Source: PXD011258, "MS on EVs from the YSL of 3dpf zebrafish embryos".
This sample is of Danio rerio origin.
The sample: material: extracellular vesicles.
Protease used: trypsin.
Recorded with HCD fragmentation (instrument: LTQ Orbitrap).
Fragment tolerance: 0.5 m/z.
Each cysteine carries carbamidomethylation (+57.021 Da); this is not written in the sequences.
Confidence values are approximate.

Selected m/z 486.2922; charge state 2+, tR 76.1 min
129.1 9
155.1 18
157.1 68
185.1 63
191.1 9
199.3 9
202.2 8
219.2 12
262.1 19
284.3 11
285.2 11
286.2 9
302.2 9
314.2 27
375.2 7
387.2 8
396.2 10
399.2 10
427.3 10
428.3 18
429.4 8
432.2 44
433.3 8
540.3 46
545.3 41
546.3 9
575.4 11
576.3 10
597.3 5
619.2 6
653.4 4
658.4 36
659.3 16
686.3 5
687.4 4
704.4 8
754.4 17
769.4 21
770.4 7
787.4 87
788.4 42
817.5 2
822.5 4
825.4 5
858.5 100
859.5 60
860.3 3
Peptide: IAELLGLDK 0.99
Molecular formula: C44H78N10O14
Calculated mass: 970.5699 Da
Cleavages seen: 8 of 8
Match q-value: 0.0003
Residues the ladder does not order: none
Annotated peaks: 262.1 (y(2)), 375.2 (y(3)), 432.2 (y(4)), 545.3 (y(5)), 658.4 (y(6)), 787.4 (y(7)), 858.5 (y(8)), 185.1 (b(2)), 314.2 (b(3)), 427.3 (b(4)), 540.3 (b(5)), 597.3 (b(6)), 825.4 (b(8)), 129.1 (y(1)-H2O), 769.4 (y(7)-H2O), 157.1 (a(2)), 399.2 (a(4)), 433.3 (y(4) M+1), 546.3 (y(5) M+1), 659.3 (y(6) M+1), 788.4 (y(7) M+1), 859.5 (y(8) M+1)